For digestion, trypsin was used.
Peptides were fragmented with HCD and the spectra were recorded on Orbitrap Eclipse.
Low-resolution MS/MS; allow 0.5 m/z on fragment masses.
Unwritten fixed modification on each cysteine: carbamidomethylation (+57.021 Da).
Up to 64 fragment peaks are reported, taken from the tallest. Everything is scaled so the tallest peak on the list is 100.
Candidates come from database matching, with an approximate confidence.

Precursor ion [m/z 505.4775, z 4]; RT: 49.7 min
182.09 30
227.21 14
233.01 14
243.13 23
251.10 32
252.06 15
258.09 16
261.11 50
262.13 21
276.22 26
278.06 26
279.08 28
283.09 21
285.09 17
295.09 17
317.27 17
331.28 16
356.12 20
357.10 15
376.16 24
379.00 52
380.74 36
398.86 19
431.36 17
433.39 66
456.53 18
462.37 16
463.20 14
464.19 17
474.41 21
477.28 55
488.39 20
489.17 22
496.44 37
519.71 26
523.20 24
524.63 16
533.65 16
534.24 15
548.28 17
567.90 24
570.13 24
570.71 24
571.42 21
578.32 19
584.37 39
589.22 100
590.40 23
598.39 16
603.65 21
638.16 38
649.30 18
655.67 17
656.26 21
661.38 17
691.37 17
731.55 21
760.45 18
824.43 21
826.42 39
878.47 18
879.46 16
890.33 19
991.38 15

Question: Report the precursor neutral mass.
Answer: Multiplying (m/z − 1.00728) by 4 gives a neutral mass of 2017.881 Da.

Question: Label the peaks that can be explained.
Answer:
261.11,y2 +NK
376.16,y3 +D
523.20,y4 +F
638.16,y5 +D
824.43,y7 +DA
661.38,y12²⁺
285.09,b2 +FH
598.39,b10²⁺
656.26,b11²⁺ +D
243.13,y2-H2O
589.22,b10-H2O²⁺
477.28,y8²⁺ or b8²⁺
533.65,y9²⁺ or b9²⁺
691.37,b12²⁺ or y6-H2O

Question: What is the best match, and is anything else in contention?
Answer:
- FHEFHSPALEDADFDNK (confident, 99%)

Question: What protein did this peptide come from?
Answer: EH domain-containing protein 3 (Ehd3, Q9QXY6), residues 42 to 58; the same sequence is also encoded elsewhere (other genes: 1).